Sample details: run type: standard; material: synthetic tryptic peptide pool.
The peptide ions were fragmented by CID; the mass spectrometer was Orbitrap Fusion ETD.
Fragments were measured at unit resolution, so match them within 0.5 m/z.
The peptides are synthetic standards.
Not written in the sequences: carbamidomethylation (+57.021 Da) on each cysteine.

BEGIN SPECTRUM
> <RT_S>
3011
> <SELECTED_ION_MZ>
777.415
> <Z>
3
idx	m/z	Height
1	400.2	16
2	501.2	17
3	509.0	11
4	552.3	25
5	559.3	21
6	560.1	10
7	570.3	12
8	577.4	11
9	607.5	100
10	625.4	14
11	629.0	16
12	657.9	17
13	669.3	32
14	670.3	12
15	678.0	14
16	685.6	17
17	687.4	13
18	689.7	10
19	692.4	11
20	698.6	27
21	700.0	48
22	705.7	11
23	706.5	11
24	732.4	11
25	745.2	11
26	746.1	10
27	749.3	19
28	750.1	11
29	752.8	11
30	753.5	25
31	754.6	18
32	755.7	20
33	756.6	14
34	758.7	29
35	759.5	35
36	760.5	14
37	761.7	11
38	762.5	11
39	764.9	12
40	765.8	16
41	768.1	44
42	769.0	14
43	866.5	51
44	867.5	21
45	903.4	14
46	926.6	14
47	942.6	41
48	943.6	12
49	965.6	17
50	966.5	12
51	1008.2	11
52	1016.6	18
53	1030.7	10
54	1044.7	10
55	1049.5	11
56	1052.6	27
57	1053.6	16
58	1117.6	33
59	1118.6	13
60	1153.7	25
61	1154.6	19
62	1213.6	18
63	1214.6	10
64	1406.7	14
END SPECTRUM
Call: HLDVPDIIITPPTPTGM[Oxidation]MLPR (0.45); or HLDVPDIIITPPTPTGMM[Oxidation]LPR (0.40)
The site of the modification is ambiguous.
Measured neutral mass: 2329.223 Da
Fragment ions (first sequence): {"509.0": "b9(2+)", "559.3": "b10(2+) or y10(2+)", "607.5": "y11(2+)", "657.9": "y12(2+)", "755.7": "b14(2+)", "903.4": "b8", "1016.6": "b9", "1117.6": "b10", "1118.6": "b10 13C", "1213.6": "y11"}